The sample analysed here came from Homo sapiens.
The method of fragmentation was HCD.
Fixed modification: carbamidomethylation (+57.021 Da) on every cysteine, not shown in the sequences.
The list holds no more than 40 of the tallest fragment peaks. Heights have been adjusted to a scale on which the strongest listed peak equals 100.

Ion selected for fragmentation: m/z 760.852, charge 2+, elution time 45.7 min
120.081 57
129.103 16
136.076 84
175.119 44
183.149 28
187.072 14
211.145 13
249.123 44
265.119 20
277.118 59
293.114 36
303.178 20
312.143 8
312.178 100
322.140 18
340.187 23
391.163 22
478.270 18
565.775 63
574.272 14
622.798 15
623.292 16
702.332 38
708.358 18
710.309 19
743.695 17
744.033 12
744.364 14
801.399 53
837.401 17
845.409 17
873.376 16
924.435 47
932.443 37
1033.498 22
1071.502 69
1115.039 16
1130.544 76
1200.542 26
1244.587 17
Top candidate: FENPTMVQFDHR
Confidence in the match: confident, 99%
Other candidates: -
Mods: none
Molecular formula: C67H97N19O20S
Protein: Heme A synthase COX15 (COX15, Q7KZN9)
Taxon: Homo sapiens
Precursor neutral mass: 1519.689 Da
Matched peaks: 120.081 [F immonium] | 175.119 [y1] | 249.123 [a2] | 277.118 [b2] | 312.178 [y2] | 391.163 [b3] | 565.775 [y9²⁺] | 574.272 [y4] | 622.798 [y10²⁺] | 702.332 [y5] | 801.399 [y6] | 932.443 [y7] | 1033.498 [y8] | 1130.544 [y9] | 1244.587 [y10]